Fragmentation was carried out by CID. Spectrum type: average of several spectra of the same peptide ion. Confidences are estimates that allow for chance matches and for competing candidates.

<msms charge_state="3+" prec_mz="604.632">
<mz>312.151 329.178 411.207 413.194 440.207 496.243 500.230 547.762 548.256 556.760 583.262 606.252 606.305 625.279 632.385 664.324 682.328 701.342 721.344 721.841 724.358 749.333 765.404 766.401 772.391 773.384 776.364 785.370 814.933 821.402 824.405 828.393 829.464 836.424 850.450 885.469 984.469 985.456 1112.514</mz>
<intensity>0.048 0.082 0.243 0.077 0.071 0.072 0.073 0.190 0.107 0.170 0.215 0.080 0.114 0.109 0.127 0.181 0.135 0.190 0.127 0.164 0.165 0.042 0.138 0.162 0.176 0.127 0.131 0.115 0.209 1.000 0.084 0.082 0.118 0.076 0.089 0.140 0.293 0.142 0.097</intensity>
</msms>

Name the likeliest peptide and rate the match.
ELQETVQYPVEHPDK, probability 0.99

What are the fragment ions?
internal-TVQ: 329.178
y7(2+): 411.207
y4: 496.243
b4: 500.230
y9-18(2+): 547.762
y9-17(2+): 548.256
y9(2+): 556.760
b5-18: 583.262
y10(2+): 606.305
y5: 625.279
b6-18: 682.328
y12(2+): 721.344
y12(2+) isotope: 721.841
y6: 724.358
y13-18(2+): 776.364
y13(2+): 785.370
y7: 821.402
b7: 828.393
y8: 984.469
y8 isotope: 985.456
y9: 1112.514

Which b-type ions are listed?
b4 and b7.